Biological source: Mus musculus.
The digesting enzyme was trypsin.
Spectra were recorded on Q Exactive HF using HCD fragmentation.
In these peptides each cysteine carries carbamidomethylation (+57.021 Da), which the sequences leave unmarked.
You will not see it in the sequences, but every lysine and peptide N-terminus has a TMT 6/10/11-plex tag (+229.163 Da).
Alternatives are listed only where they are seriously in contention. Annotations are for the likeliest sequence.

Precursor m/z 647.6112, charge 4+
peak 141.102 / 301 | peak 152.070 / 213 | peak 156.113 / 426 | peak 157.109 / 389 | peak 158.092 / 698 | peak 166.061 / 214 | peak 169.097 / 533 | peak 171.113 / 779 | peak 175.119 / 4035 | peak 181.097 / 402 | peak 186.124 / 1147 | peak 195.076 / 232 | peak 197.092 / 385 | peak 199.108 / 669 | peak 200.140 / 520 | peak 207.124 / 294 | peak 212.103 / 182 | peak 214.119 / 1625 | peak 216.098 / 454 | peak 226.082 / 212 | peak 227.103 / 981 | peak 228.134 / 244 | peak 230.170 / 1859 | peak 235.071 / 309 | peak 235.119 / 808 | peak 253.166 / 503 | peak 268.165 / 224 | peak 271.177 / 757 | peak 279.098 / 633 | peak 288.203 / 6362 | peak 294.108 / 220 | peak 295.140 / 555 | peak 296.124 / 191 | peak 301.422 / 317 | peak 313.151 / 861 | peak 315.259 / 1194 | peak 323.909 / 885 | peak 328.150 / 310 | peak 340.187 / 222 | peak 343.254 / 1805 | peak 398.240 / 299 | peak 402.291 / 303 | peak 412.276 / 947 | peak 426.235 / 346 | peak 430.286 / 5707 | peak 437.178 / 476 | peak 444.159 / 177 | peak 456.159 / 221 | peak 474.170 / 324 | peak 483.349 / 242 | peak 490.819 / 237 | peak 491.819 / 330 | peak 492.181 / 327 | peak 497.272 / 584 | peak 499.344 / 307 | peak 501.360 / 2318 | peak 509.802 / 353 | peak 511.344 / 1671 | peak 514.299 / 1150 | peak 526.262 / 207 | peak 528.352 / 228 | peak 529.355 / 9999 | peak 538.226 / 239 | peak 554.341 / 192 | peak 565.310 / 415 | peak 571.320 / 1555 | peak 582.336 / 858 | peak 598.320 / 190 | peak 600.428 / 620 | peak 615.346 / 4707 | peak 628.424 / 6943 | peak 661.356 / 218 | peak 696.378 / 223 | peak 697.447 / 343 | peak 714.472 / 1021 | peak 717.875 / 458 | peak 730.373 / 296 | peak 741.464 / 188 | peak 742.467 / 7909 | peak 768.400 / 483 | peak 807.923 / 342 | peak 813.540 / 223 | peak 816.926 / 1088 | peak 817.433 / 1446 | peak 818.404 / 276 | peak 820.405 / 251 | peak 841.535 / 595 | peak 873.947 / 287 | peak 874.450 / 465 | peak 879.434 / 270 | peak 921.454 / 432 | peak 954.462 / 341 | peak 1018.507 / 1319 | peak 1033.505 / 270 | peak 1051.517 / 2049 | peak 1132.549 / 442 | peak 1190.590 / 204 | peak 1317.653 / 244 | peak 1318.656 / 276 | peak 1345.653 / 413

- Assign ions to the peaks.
  175.119 -> y1; 288.203 -> y2; 514.299 -> y4; 615.346 -> y5; 730.373 -> y6; 954.462 -> y8; 1051.517 -> y9; 526.262 -> y9²⁺; 717.875 -> y12²⁺; 768.400 -> y13²⁺; 816.926 -> y14²⁺; 873.947 -> y15²⁺; 343.254 -> b1; 430.286 -> b2; 529.355 -> b3; 628.424 -> b4; 742.467 -> b5; 841.535 -> b6; 157.109 -> y1-H2O; 158.092 -> y1-NH3; 271.177 -> y2-NH3; 497.272 -> y4-NH3; 598.320 -> y5-NH3; 1033.505 -> y9-H2O; 1190.590 -> y10-NH3; 807.923 -> y14-H2O²⁺; 412.276 -> b2-H2O; 511.344 -> b3-H2O; 315.259 -> a1; 402.291 -> a2; 501.360 -> a3; 600.428 -> a4; 714.472 -> a5; 813.540 -> a6; 171.113 -> internal-PT-CO; 181.097 -> internal-PT-H2O; 186.124 -> internal-VN-CO; 199.108 -> internal-PT; 200.140 -> internal-NI-CO; 207.124 -> internal-PH-CO; 212.103 -> internal-NP; 214.119 -> internal-VN; 216.098 -> internal-TN; 227.103 -> internal-PE; 228.134 -> internal-NI; 235.119 -> internal-PH; 295.140 -> internal-NPT-H2O; 313.151 -> internal-NPT; 328.150 -> internal-TPE; 340.187 -> internal-PEI; 426.235 -> internal-PTNI; 437.178 -> internal-PHSD; 538.226 -> internal-PHSDT; 582.336 -> internal-PTNIR; 230.170 -> tag ion; 817.433 -> y14²⁺ M+1; 874.450 -> y15²⁺ M+1

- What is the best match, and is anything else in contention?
  ISVVNVNPTNIRPHSDTPEIR - 99%